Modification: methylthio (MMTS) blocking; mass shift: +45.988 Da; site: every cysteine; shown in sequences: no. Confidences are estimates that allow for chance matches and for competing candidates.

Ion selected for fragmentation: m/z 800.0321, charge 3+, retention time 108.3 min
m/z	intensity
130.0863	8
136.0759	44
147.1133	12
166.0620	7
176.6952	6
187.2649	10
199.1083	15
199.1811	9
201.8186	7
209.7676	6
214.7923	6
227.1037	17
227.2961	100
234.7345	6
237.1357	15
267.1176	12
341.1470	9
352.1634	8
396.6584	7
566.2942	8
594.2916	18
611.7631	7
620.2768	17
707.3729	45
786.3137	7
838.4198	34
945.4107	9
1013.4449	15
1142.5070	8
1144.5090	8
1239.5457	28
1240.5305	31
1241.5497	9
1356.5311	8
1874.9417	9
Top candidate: VHDQ(+0.98)ILMYGTPENLDDFCLK, probability 0.95
Chemical formula: C105H160N24O34S3 | Matched intensity: 54% | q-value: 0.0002 | Neutral mass: 2397.074 Da | Order not shown by the fragments: V1-H2, Q4-I5, Y8-T10, P11-E12, N13-L14, D15-L19
Assignments:
707.3729 b6
136.0759 imm Y
838.4198 b7
1239.5457 y10
594.2916 b5
620.2768 y10++
227.1037 int PE
237.1357 b2
1013.4449 y8
199.1083 int TP
147.1133 y1
341.1470 int PEN
352.1634 b3
566.2942 a5
130.0863 y1-NH3
611.7631 y10-NH3++
786.3137 y6

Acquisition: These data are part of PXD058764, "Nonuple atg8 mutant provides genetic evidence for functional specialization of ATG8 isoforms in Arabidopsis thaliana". The material is from Arabidopsis thaliana. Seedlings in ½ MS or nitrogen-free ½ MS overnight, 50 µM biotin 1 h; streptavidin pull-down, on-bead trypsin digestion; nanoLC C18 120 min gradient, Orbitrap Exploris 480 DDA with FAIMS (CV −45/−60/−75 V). Sample details: strain: Col-0; material: seedlings, 7-day-old; extract: streptavidin pull-down of biotinylated proteins, on-bead trypsin digest. The protein sample was treated with trypsin for digestion. How were the spectra acquired? On Orbitrap Exploris 480, using HCD.